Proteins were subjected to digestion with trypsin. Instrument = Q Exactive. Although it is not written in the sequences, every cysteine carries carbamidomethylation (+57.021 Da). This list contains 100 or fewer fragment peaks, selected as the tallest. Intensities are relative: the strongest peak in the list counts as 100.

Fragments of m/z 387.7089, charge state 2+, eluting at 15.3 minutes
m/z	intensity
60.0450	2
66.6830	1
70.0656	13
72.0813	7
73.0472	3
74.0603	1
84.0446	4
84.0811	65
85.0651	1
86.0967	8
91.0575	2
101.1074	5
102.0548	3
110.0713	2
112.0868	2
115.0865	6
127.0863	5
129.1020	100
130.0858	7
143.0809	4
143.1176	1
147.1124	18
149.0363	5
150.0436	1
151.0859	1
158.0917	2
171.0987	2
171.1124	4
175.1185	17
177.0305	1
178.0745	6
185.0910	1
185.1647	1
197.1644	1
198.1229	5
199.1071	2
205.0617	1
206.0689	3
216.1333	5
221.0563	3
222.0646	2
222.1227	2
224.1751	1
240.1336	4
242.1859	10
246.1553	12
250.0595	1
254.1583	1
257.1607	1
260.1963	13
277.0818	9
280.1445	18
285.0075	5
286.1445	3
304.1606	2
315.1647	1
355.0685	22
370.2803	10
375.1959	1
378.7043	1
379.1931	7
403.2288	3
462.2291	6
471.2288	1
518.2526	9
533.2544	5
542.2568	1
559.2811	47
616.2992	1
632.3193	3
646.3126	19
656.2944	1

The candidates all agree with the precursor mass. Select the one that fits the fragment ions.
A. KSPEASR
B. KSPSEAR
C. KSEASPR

Select B (KSPSEAR).

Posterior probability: 99%
Peak assignments:
60.0450: imm S
70.0656: imm P
84.0446: imm E-H2O
84.0811: imm K-NH3
101.1074: a1
102.0548: imm E
112.0868: imm R-NH3
158.0917: y1-NH3
175.1185: y1
198.1229: b2-H2O
199.1071: b2-NH3
216.1333: b2
246.1553: y2
280.1445: y5++
375.1959: y3
378.7043: precursor-H2O++
379.1931: precursor-NH3++
462.2291: y4
542.2568: y5-NH3
559.2811: y5
646.3126: y6